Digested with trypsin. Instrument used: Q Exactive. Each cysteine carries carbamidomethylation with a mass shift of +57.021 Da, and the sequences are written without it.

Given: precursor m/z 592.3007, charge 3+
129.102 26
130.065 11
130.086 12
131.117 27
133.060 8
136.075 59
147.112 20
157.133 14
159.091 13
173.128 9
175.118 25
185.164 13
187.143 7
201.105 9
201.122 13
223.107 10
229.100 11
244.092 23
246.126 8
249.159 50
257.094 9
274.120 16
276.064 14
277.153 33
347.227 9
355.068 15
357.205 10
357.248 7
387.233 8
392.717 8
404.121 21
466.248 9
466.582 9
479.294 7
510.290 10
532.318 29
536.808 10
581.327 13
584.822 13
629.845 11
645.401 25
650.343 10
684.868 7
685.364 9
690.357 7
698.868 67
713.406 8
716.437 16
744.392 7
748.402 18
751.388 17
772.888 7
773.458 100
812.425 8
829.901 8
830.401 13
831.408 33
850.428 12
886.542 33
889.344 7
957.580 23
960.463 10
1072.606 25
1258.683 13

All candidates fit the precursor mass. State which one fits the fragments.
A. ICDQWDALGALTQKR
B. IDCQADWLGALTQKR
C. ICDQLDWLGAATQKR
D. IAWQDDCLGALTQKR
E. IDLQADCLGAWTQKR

A = ICDQWDALGALTQKR. Tally of matched b and y ions: 17 for A, 13 for B, 7 for C, 9 for D and 3 for E.

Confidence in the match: 99%
Labelled peaks: 175.118: y_1+, 532.318: y_4+, 645.401: y_5+, 716.437: y_6+, 773.458: y_7+, 387.233: y_7++, 886.542: y_8+, 957.580: y_9+, 479.294: y_9++, 1072.606: y_10+, 536.808: y_10++, 1258.683: y_11+, 629.845: y_11++, 751.388: y_13++, 831.408: y_14++, 274.120: b_2+, 889.344: b_7+, 684.868: y_12-H2O++, 685.364: y_12-NH3++, 246.126: a_2+, 404.121: internal CDQ, 159.091: imm(W)